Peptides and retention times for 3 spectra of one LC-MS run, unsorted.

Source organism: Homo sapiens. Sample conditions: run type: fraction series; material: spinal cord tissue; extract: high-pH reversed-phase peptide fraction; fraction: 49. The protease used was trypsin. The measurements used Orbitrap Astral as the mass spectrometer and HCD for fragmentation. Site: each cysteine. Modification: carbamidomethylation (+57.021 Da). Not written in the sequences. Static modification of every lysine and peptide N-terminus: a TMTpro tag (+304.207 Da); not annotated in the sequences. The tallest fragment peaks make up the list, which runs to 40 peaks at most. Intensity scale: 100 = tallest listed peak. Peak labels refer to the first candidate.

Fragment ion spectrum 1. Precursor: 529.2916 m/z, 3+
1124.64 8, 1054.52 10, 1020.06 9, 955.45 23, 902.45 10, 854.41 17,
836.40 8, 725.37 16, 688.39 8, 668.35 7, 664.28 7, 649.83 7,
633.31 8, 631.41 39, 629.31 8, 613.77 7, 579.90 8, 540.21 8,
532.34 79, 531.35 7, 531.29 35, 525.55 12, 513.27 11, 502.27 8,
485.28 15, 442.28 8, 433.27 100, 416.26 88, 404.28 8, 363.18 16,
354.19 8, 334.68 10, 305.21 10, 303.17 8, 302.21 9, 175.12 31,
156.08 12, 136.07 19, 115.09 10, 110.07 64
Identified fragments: {"433.27": "b1", "416.26": "y4", "532.34": "b2", "110.07": "H immonium", "631.41": "b3", "531.29": "y5", "175.12": "y1", "955.45": "y9", "854.41": "y8", "363.18": "y7²⁺", "725.37": "y7", "513.27": "y5-H2O", "334.68": "y6²⁺", "305.21": "intact tag", "1054.52": "y10", "836.40": "y8-H2O", "668.35": "y6", "649.83": "b10²⁺"}
ID: QVVTEGHDAGLR
Reliability: 99%
Retention time: 1.9 min

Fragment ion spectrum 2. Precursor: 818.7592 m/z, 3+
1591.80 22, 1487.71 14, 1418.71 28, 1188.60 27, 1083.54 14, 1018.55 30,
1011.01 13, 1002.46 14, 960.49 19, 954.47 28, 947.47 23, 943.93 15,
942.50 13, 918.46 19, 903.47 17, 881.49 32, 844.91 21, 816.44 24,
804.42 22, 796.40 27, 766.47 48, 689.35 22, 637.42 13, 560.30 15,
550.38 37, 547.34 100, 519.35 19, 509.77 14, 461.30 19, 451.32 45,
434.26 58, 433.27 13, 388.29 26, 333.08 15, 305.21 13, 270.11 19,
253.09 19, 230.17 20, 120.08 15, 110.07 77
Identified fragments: {"547.34": "b2", "110.07": "H immonium", "434.26": "b1", "451.32": "y1", "550.38": "y2", "881.49": "y5", "1018.55": "y6", "1418.71": "b11-H2O", "954.47": "y15²⁺", "1188.60": "b9", "816.44": "b5", "689.35": "y9-H2O²⁺", "844.91": "b13²⁺", "270.11": "internal PGD", "253.09": "internal HD", "960.49": "b7", "519.35": "a2", "903.47": "b6", "560.30": "y7²⁺", "120.08": "F immonium", "943.93": "b15-H2O²⁺", "509.77": "y6²⁺", "305.21": "intact tag", "1011.01": "y16²⁺", "637.42": "y3"}
ID: ELPGDSGVEFTHDESVK
Reliability: 99%
Retention time: 6.3 min

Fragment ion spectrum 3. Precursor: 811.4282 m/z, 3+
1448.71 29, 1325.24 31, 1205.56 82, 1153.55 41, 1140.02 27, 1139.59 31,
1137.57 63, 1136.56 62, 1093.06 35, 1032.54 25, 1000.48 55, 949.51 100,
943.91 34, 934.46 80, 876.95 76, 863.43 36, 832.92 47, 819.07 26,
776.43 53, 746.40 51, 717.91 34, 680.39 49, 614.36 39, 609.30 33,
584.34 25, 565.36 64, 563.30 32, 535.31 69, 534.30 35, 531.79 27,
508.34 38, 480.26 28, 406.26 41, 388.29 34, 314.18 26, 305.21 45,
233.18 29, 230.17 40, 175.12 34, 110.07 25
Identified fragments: {"1205.56": "b8", "934.46": "b11²⁺", "876.95": "b10²⁺", "535.31": "b2", "565.36": "y3", "746.40": "b4", "680.39": "y4", "305.21": "intact tag", "406.26": "b1", "614.36": "y6²⁺", "508.34": "y2"}
ID: TEPNSQEDKN[Deamidated]DGGK
Reliability: 99%
Retention time: 1.7 min